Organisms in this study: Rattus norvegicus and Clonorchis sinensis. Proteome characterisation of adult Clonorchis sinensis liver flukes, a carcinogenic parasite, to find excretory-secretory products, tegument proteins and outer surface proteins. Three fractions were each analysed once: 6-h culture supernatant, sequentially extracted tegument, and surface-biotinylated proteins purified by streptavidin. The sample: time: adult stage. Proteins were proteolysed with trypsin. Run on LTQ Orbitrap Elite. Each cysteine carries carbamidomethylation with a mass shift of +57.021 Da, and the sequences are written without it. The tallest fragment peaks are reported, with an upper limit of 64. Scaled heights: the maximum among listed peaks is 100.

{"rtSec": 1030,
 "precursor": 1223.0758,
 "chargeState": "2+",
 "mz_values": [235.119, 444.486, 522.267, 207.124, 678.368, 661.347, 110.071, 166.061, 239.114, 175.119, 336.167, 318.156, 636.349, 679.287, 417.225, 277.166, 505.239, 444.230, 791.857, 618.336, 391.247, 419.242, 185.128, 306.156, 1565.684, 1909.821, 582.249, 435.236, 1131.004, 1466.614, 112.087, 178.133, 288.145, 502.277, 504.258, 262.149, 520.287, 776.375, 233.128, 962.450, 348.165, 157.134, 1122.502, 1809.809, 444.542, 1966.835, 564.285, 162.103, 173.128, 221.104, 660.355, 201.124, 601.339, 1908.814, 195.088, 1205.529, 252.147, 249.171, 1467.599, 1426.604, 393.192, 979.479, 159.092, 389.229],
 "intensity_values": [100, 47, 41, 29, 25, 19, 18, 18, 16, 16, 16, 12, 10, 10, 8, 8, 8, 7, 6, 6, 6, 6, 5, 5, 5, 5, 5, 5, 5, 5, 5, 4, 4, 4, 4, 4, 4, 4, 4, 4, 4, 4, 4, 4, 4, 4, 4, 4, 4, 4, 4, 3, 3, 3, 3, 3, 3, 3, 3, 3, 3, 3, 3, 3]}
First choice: LAPHTVEDVTCNEWDRPYSR - 0.90
Theoretical neutral mass: 2444.1179 Da
Error: +7.8 ppm
Precursor neutral mass: 2444.137 Da
What each peak is:
- Imm-H, 110.071
- Imm-R-NH3, 112.087
- a2, 157.134
- Imm-W, 159.092
- y1, 175.119
- b2, 185.128
- y2, 262.149
- internal APH, 306.156
- internal PHT-H2O, 318.156
- internal PHT, 336.167
- a4, 391.247
- internal RPY, 417.225
- b4, 419.242
- internal PHTV, 435.236
- b5-H2O, 502.277
- y4-H2O, 504.258
- y4-NH3, 505.239
- b5, 520.287
- y4, 522.267
- y5-H2O, 660.355
- y5-NH3, 661.347
- y5, 678.368
- y6-NH3, 776.375
- y12^2+, 791.857
- y7, 979.479
- y18-NH3^2+, 1122.502
- y18^2+, 1131.004
- y9-NH3, 1205.529
- y11-NH3, 1466.614
- y12-NH3, 1565.684
- y15-NH3, 1908.814
- y15-NH3 isotope, 1909.821